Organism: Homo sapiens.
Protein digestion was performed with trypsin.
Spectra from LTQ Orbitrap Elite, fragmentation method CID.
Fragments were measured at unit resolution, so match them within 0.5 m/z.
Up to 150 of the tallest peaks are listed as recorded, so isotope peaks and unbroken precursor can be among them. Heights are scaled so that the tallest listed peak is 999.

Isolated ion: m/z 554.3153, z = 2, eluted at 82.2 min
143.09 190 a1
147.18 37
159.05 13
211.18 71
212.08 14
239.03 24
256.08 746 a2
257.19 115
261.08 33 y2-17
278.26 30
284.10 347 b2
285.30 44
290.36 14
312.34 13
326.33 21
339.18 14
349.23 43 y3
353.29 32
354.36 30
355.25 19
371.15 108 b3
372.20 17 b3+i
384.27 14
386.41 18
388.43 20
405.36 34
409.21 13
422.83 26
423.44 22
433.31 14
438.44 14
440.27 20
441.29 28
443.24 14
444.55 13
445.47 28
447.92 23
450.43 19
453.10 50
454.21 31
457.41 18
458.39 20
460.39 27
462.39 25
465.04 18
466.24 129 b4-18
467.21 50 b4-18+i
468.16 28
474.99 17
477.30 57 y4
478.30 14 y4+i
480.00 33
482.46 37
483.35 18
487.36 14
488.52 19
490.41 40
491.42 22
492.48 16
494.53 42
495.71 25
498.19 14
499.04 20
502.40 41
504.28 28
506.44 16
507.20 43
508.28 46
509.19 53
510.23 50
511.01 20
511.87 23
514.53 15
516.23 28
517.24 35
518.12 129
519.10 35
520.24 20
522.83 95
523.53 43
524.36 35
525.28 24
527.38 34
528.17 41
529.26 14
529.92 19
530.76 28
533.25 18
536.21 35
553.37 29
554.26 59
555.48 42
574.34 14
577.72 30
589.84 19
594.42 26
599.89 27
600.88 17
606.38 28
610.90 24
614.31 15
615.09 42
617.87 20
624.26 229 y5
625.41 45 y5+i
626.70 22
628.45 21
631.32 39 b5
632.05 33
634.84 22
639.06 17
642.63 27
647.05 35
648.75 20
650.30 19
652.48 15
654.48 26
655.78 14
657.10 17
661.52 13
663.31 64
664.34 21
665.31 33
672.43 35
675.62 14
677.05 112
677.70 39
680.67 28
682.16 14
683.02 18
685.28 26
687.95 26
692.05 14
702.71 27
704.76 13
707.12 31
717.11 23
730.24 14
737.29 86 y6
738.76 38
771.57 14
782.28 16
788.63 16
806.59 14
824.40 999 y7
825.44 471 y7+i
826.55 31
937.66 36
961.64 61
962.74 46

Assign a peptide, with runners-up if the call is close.
[+57.0215]-LISLFQAMK
How sure: 0.85
Alternative assignments: none

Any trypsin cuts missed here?
Zero.

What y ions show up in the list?
y3, y4, y5, y6 and y7.

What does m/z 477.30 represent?
m/z 477.30 is identified as y4, representing the last 4 residues (QAMK), charge 1+.